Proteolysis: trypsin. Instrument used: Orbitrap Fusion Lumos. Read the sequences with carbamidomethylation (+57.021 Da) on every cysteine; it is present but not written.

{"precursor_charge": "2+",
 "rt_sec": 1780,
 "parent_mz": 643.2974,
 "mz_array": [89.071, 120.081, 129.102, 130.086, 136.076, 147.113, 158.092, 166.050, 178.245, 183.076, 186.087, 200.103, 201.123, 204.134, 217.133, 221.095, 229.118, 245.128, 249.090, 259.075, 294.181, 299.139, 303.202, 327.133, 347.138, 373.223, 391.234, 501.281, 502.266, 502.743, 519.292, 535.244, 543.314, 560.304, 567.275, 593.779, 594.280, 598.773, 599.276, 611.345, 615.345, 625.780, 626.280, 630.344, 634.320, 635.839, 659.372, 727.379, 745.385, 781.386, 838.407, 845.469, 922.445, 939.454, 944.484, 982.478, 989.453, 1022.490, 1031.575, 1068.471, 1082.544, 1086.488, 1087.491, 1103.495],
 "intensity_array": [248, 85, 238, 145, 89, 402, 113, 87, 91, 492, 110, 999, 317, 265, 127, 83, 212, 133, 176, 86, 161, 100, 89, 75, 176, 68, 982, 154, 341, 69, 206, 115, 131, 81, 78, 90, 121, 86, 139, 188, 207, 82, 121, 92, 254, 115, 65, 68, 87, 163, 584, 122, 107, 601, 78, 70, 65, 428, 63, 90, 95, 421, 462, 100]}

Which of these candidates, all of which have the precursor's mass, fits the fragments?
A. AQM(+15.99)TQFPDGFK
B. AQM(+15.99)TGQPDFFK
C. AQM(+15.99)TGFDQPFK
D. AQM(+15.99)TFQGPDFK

Candidate C: AQM(+15.99)TGFDQPFK. Ion types: b and y; matched: 7 for A, 8 for B, 11 for C and 7 for D.

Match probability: 0.99
Explained peaks: 147.113 -> y1, 294.181 -> y2, 391.234 -> y3, 519.292 -> y4, 634.320 -> y5, 781.386 -> y6, 838.407 -> y7, 939.454 -> y8, 1086.488 -> y9, 200.103 -> b2, 347.138 -> b3, 129.102 -> y1-H2O, 130.086 -> y1-NH3, 373.223 -> y3-H2O, 501.281 -> y4-H2O, 502.266 -> y4-NH3, 1022.490 -> y9-CH4SO, 598.773 -> y10-H2O²⁺, 183.076 -> b2-NH3, 217.133 -> int. PF-CO, 221.095 -> int. M(+15.99)T-CO, 245.128 -> int. PF, 249.090 -> int. M(+15.99)T, 120.081 -> Imm-F, 1087.491 -> y9+i